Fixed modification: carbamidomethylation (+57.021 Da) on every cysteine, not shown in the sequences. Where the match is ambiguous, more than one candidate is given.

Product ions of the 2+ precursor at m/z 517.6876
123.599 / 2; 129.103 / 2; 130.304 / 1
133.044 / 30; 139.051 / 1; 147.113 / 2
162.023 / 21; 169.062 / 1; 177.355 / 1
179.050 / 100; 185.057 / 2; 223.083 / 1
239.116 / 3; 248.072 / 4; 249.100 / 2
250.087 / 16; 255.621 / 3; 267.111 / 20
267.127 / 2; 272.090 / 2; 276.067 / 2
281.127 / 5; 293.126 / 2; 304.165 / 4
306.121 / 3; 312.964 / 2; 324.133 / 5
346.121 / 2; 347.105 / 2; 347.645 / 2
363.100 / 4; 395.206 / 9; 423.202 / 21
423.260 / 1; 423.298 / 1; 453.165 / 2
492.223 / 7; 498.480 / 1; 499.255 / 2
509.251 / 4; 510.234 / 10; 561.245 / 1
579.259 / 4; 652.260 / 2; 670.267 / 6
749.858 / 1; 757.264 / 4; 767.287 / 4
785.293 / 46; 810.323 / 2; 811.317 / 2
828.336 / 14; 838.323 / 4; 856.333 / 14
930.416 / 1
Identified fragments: {"Imm-C(cam)": 133.04, "y1": 179.05, "a2": 239.12, "int(SC)": 248.07, "b2-H2O": 249.10, "y2": 250.09, "b5 2+": 255.62, "b2": 267.11, "int(CD)": 276.07, "b3-H2O": 306.12, "b3": 324.13, "y3-H2O": 347.11, "int(SCD)": 363.10, "a4": 395.21, "b4": 423.20, "b5-H2O": 492.22, "b5": 510.23, "b6-H2O": 652.26, "b6": 670.27, "b7-H2O": 767.29, "b7": 785.29, "a8": 828.34, "b8-H2O": 838.32, "b8": 856.33}
Top hit: HEGVSCDAC 99%
Mods: only the fixed ones
Precursor mass error: +1.3 ppm
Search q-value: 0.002
Observed mass: 1033.361 Da
Termini: one end was not made by the enzyme

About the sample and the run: The proteins underwent trypsin digestion. Spectra were recorded on Orbitrap Exploris 480 using HCD fragmentation.